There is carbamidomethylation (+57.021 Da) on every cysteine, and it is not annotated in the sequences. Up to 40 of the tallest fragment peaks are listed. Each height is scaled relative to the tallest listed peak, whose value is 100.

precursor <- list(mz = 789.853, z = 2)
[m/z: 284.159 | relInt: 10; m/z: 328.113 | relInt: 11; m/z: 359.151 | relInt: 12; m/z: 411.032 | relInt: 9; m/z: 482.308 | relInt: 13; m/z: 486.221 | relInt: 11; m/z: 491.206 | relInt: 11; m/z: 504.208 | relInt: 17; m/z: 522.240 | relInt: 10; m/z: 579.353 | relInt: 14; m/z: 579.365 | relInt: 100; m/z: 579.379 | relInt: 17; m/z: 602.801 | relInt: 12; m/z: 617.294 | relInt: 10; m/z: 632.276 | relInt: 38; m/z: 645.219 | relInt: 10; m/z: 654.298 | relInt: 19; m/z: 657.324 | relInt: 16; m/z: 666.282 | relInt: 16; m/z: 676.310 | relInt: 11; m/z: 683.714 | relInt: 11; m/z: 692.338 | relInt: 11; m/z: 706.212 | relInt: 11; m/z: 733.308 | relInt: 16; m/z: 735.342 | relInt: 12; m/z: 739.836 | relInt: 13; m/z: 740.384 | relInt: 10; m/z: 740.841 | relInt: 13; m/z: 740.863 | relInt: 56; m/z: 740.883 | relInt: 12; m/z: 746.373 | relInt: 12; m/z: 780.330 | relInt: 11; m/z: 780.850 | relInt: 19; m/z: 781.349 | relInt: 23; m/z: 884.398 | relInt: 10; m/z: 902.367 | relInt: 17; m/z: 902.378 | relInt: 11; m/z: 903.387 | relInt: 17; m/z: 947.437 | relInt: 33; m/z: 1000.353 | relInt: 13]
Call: ICTEQSNS(+79.97)PPPIR, probability 90%; alternatively ICTEQS(+79.97)NSPPPIR, probability 10%
Modified residues: phosphorylation on S8; Formula: C62H104N19O25PS; Monoisotopic mass: 1577.6909 Da; Share of listed intensity explained: 51%; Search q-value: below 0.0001; Protein: Tyrosine-protein phosphatase non-receptor type 14 (PTPN14, Q15678); Protein positions: 307-319; Organism: Homo sapiens; Neutral mass: 1577.691 Da; Order not shown by the fragments: C2-E4, S6-N7, P10-R13
Fragment ions (top candidate):
[m/z: 284.159 | relInt: 10 | label: ?; m/z: 328.113 | relInt: 11 | label: ?; m/z: 359.151 | relInt: 12 | label: ?; m/z: 411.032 | relInt: 9 | label: ?; m/z: 482.308 | relInt: 13 | label: y4; m/z: 486.221 | relInt: 11 | label: ?; m/z: 491.206 | relInt: 11 | label: ?; m/z: 504.208 | relInt: 17 | label: b4; m/z: 522.240 | relInt: 10 | label: ?; m/z: 579.353 | relInt: 14 | label: ?; m/z: 579.365 | relInt: 100 | label: y5; m/z: 579.379 | relInt: 17 | label: ?; m/z: 602.801 | relInt: 12 | label: ?; m/z: 617.294 | relInt: 10 | label: ?; m/z: 632.276 | relInt: 38 | label: b5; m/z: 645.219 | relInt: 10 | label: ?; m/z: 654.298 | relInt: 19 | label: ?; m/z: 657.324 | relInt: 16 | label: ?; m/z: 666.282 | relInt: 16 | label: ?; m/z: 676.310 | relInt: 11 | label: ?; m/z: 683.714 | relInt: 11 | label: ?; m/z: 692.338 | relInt: 11 | label: ?; m/z: 706.212 | relInt: 11 | label: ?; m/z: 733.308 | relInt: 16 | label: y12++; m/z: 735.342 | relInt: 12 | label: ?; m/z: 739.836 | relInt: 13 | label: ?; m/z: 740.384 | relInt: 10 | label: ?; m/z: 740.841 | relInt: 13 | label: ?; m/z: 740.863 | relInt: 56 | label: prec-H3PO4++; m/z: 740.883 | relInt: 12 | label: ?; m/z: 746.373 | relInt: 12 | label: y6; m/z: 780.330 | relInt: 11 | label: ?; m/z: 780.850 | relInt: 19 | label: prec-H2O++; m/z: 781.349 | relInt: 23 | label: prec-NH3++; m/z: 884.398 | relInt: 10 | label: ?; m/z: 902.367 | relInt: 17 | label: b8-H3PO4; m/z: 902.378 | relInt: 11 | label: ?; m/z: 903.387 | relInt: 17 | label: ?; m/z: 947.437 | relInt: 33 | label: y8; m/z: 1000.353 | relInt: 13 | label: b8]

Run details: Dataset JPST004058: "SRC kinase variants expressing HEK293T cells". Sampled organism(s): Homo sapiens. Experimental condition: strain: HEK293T; material: cell lysate; extract: TiO2 phosphopeptide enrichment. Proteins were subjected to digestion with trypsin.